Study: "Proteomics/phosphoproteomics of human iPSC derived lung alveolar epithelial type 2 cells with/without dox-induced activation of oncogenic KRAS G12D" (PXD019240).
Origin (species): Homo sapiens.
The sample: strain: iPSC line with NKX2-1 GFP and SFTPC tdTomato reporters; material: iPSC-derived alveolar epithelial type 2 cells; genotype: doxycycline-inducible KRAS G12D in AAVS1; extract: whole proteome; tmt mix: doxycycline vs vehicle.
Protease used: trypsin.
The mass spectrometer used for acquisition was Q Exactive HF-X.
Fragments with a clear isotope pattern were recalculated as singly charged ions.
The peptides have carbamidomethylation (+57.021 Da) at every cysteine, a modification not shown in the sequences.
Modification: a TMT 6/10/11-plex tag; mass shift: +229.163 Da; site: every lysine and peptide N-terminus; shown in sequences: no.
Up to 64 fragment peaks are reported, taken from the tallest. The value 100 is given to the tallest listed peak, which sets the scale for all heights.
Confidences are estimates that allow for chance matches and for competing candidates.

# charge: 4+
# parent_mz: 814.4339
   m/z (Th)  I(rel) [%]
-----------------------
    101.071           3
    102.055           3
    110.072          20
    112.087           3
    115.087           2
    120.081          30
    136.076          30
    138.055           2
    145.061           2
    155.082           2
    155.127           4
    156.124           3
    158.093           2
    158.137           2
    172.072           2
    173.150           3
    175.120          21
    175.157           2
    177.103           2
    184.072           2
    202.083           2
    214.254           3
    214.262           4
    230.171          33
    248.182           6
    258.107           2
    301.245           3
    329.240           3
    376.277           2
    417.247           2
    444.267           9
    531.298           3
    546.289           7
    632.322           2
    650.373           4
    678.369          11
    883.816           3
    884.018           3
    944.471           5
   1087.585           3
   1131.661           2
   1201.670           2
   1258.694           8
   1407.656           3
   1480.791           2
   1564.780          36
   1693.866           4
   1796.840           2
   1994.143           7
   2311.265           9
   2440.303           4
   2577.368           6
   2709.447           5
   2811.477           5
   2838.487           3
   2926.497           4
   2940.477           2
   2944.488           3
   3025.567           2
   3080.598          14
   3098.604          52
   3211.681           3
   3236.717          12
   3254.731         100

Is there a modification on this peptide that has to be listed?
No, there is none to report.

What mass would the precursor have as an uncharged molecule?
3253.706 Da, i.e. (m/z − 1.00728) × 4.

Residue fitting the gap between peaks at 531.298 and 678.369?
Observed difference: 147.071. Matching residue: phenylalanine (F). Residue mass: 147.068.

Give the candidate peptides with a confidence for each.
VDSFHESTEGKVGYELKDEIER (0.99)

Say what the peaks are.
102.055,imm. E
110.072,imm. H
112.087,imm. R-NH3
120.081,imm. F
136.076,imm. Y
158.093,y_1-NH3
175.120,y_1
230.171,cleaved tag
301.245,a_1
329.240,b_1
417.247,y_3
444.267,b_2
531.298,b_3
546.289,y_4
650.373,a_4
678.369,b_4
944.471,b_6
1131.661,y_7
1480.791,y_10
1994.143,y_13
2311.265,y_16
2440.303,y_17
2577.368,y_18
2709.447,b_18
2811.477,y_20
2838.487,b_19
2926.497,y_21
3080.598,b_21
3254.731,precursor

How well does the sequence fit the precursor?
Theory gives m/z 814.4342; the error is then -0.3 ppm.